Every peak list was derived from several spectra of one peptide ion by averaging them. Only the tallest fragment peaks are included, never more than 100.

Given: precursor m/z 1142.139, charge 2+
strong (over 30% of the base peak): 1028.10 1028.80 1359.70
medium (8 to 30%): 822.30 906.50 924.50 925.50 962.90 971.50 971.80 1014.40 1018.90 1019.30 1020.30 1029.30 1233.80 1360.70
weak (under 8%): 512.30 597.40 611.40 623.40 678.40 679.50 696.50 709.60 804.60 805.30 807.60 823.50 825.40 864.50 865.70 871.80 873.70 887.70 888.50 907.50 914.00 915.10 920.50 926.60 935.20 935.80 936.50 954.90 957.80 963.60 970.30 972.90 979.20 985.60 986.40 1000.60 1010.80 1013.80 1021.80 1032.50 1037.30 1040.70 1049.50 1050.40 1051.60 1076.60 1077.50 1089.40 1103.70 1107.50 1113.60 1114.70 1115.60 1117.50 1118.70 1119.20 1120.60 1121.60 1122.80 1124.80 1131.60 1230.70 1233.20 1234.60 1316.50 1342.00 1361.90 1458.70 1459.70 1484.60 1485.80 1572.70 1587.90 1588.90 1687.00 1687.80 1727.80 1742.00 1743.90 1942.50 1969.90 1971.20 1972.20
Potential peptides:
* GKQPGEVEVPVIGGHSGVTILPL (confident, 99%)
Order not fixed by the main ion series: G1-E6, P10-V11, H15-V18, T19-I20, P22-L23
Explained peaks:
597.40 → b6
678.40 → b7-H2O
696.50 → b7
825.40 → b8
906.50 → b9-H2O
924.50 → b9
925.50 → b9 13C
936.50 → y9
971.50 → b20²⁺
1019.30 → b21-H2O²⁺
1028.10 → b21²⁺
1032.50 → y11-H2O
1103.70 → b11-NH3
1120.60 → b11
1121.60 → b11 13C
1233.80 → b12
1359.70 → y14
1360.70 → y14 13C
1587.90 → y16
1588.90 → y16 13C
1687.00 → y17
1687.80 → y17 13C
1727.80 → b18

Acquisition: Sampled organism(s): Escherichia coli. Dissociation method: CID. MS2 resolution: low (0.5 m/z tolerance).